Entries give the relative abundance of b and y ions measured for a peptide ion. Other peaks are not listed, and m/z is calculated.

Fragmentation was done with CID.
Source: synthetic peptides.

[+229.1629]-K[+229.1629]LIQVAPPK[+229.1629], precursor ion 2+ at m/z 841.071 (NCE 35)
376.2757 : 49 y1
471.3311 : 5 b4^2
473.3285 : 61 y2
520.8652 : 5 b5^2
547.8604 : 1 y8^2
556.3838 : 9 b6^2
570.3813 : 74 y3
587.4281 : 28 b1
604.9102 : 3 b7^2
641.4184 : 25 y4
700.5121 : 25 b2
740.4868 : 5 y5
813.5963 : 19 b3
868.5453 : 7 y6
941.6548 : 23 b4
981.6295 : 7 y7
1040.7233 : 37 b5
1094.7135 : 8 y8
1111.7604 : 100 b6
1208.8131 : 2 b7
1305.8658 : 1 b8

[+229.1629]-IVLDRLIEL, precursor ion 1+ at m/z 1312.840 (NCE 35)
442.3227 : 6 b2
555.4067 : 6 b3
643.4138 : 83 y5
670.4337 : 35 b4
758.4407 : 4 y6
826.5348 : 16 b5
871.5247 : 3 y7
939.6189 : 6 b6
970.5931 : 4 y8
1052.7029 : 15 b7
1181.7455 : 100 b8

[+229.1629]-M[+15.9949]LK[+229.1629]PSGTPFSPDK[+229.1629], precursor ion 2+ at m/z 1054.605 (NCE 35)
376.2757 : 100 y1
377.2056 : 13 b1
490.2897 : 4 b2
491.3027 : 9 y2
539.2925 : 13 y8^2
588.3555 : 35 y3
595.3544 : 9 b7^2
631.3349 : 4 y10^2
643.8808 : 22 b8^2
675.3875 : 26 y4
760.9310 : 9 b10^2
809.9639 : 22 y11^2
847.5475 : 65 b3
866.5059 : 48 y12^2
919.5087 : 57 y6
944.6003 : 35 b4
1020.5563 : 9 y7
1031.6323 : 17 b5
1077.5778 : 9 y8
1189.7015 : 30 b7
1261.6626 : 83 y10
1433.8226 : 13 b9
1520.8547 : 26 b10
1618.9205 : 13 y11
1732.0045 : 9 y12
1732.9344 : 74 b12

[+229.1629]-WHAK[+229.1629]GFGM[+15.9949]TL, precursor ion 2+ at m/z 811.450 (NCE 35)
380.1850 : 2 y3
416.2495 : 47 b1
437.2065 : 1 y4
519.8161 : 28 b5^2
553.3084 : 46 b2
584.2748 : 3 y5
593.3503 : 100 b6^2
603.8287 : 18 y9^2
621.8610 : 51 b7^2
624.3455 : 33 b3
641.2963 : 15 y6
695.3787 : 73 b8^2
745.9026 : 51 b9^2
981.6035 : 29 b4
998.5542 : 28 y7
1038.6249 : 7 b5
1069.5913 : 34 y8
1185.6934 : 6 b6
1206.6503 : 44 y9
1242.7148 : 4 b7

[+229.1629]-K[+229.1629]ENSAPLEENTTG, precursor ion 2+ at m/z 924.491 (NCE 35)
521.2202 : 2 y5
543.3214 : 6 b6^2
587.4281 : 10 b1
599.8635 : 22 b7^2
650.2628 : 5 y6
664.3847 : 65 b8^2
716.4707 : 14 b2
728.9060 : 72 b9^2
763.3469 : 3 y7
785.9275 : 96 b10^2
830.5136 : 12 b3
836.4514 : 78 b11^2
860.3996 : 40 y8
886.9752 : 47 b12^2
917.5457 : 1 b4
931.4367 : 1 y9
988.5828 : 100 b5
1018.4688 : 1 y10
1085.6355 : 2 b6
1132.5117 : 1 y11
1198.7196 : 17 b7
1327.7622 : 15 b8
1456.8048 : 10 b9
1570.8477 : 2 b10

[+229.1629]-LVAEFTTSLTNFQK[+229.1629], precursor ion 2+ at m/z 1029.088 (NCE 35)
343.2543 : 45 b1
376.2757 : 43 y1
442.3227 : 60 b2
504.3343 : 24 y2
513.3598 : 44 b3
533.8083 : 2 y7^2
584.3322 : 3 y8^2
642.4024 : 100 b4
651.4027 : 34 y3
708.3903 : 1 y10^2
765.4457 : 45 y4
772.9116 : 4 y11^2
789.4708 : 66 b5
808.4301 : 4 y12^2
857.9643 : 8 y13^2
866.4933 : 74 y5
890.5185 : 53 b6
979.5774 : 60 y6
991.5662 : 41 b7
1066.6094 : 57 y7
1078.5981 : 21 b8
1167.6571 : 58 y8
1191.6823 : 8 b9
1268.7048 : 61 y9
1292.7300 : 17 b10
1406.7728 : 11 b11
1415.7732 : 57 y10
1544.8158 : 24 y11
1553.8413 : 10 b12
1615.8529 : 42 y12
1681.8999 : 17 b13
1714.9213 : 26 y13

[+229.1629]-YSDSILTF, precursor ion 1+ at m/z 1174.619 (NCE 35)
393.2336 : 9 b1
480.2656 : 9 b2
595.2925 : 100 b3
682.3245 : 63 b4
795.4086 : 84 b5
908.4927 : 74 b6
1009.5403 : 35 b7

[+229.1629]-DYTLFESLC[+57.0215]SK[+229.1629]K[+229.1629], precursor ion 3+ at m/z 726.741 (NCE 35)
345.1971 : 60 b1
376.2757 : 100 y1
490.8018 : 40 y4^2
508.2605 : 20 b2
590.8599 : 80 y6^2
609.3082 : 40 b3
655.3812 : 80 y7^2
785.4574 : 40 y9^2
820.5657 : 20 y3
835.9812 : 60 y10^2
869.4606 : 40 b5
901.9736 : 20 b11^2
917.5129 : 100 y11^2
980.5963 : 40 y4
998.5032 : 40 b6
1180.7124 : 20 y6

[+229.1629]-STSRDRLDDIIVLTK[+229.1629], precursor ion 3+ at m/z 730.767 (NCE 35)
317.2022 : 2 b1
331.1952 : 3 b4^2
345.2416 : 2 y4^2
376.2757 : 27 y1
388.7086 : 2 b5^2
401.7836 : 2 y5^2
418.2499 : 1 b2
458.3257 : 3 y6^2
466.7592 : 6 b6^2
477.3234 : 15 y2
505.2820 : 4 b3
515.8391 : 3 y7^2
523.3012 : 8 b7^2
573.3526 : 6 y8^2
580.8147 : 85 b8^2
590.4075 : 22 y3
629.8947 : 47 y9^2
638.3282 : 78 b9^2
661.3831 : 5 b4
689.4759 : 24 y4
694.8702 : 16 b10^2
707.9452 : 42 y10^2
751.4122 : 11 b11^2
765.4587 : 8 y11^2
776.4100 : 21 b5
800.9464 : 9 b12^2
802.5599 : 17 y5
843.5092 : 7 y12^2
857.4885 : 12 b13^2
887.0252 : 3 y13^2
908.0123 : 8 b14^2
915.6440 : 100 y6
932.5111 : 2 b6
937.5491 : 3 y14^2
1030.6710 : 43 y7
1045.5952 : 2 b7
1145.6979 : 2 y8
1160.6221 : 2 b8
1258.7820 : 3 y9